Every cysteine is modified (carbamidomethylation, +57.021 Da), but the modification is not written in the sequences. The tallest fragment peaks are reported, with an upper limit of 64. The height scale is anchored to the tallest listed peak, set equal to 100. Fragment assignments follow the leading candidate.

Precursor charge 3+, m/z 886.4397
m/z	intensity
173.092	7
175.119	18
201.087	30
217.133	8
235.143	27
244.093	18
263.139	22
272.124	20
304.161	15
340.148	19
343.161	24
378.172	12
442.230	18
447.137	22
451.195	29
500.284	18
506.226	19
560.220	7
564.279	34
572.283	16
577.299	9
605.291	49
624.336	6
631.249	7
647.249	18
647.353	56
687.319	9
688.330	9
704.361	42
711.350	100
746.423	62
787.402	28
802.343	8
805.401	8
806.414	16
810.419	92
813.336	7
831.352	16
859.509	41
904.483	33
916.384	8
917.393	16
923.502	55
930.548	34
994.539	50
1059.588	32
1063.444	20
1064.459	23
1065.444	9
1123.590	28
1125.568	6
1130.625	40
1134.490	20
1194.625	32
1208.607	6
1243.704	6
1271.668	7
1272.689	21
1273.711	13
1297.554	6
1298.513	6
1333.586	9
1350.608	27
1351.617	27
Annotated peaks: 175.119 (y1 +R); 304.161 (y2 +E); 451.195 (y3 +M[Oxidation]); 564.279 (y4 +L); 711.350 (y5 +F); 810.419 (y6 +V); 923.502 (y7 +I); 994.539 (y8 +A); 1123.590 (y9 +E); 1194.625 (y10 +A); 263.139 (b2 +YV); 378.172 (b3 +D); 506.226 (b4 +Q); 605.291 (b5 +V); 704.361 (b6 +V); 805.401 (b7 +T); 904.483 (b8 +V); 1350.608 (b12); 500.284 (y4-CH4SO); 647.353 (y5-CH4SO); 746.423 (y6-CH4SO); 859.509 (y7-CH4SO); 1059.588 (y9-CH4SO); 1130.625 (y10-CH4SO); 1243.704 (y11-CH4SO); 787.402 (b7-H2O); 1333.586 (b12-NH3); 235.143 (a2); 577.299 (a5); 173.092 (int(AE-CO)); 201.087 (int(AE)); 244.093 (int(DQ)); 272.124 (int(AEA)); 343.161 (int(VDQ)); 442.230 (int(VDQV)); 447.137 (int(SDDE)); 1351.617 (b12 M+1)
Top hit: YVDQVVTVSDDEIAEAIVFLM[Oxidation]ER
Confidence: 99%
Formula: C117H185N27O41S | Precursor error: +1.2 ppm | Explained intensity: 77% | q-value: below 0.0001 | From protein: Threonine ammonia-lyase (B9G79_13350, A0A1Z3NAI7) | Position in protein: 249-271 | Measured neutral mass: 2656.297 Da | Order taken from the database: Y1-V2, S9-E12
Apparently also in the isolation window: YDYGVGLFPFAEYAFNDDYSFR/3 at m/z 886.06, with 572.283 (y4); 916.384 (y7); 1063.444 (y8); 1134.490 (y9); 1297.554 (y10)

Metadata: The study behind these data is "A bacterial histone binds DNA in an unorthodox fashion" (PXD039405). Conditions of this sample: organism: Bdellovibrio bacteriovorus; material: cells; extract: whole cell extract; method: Q Exactive, HCD, 120 min gradient. The proteins underwent trypsin digestion. Which fragmentation method? HCD.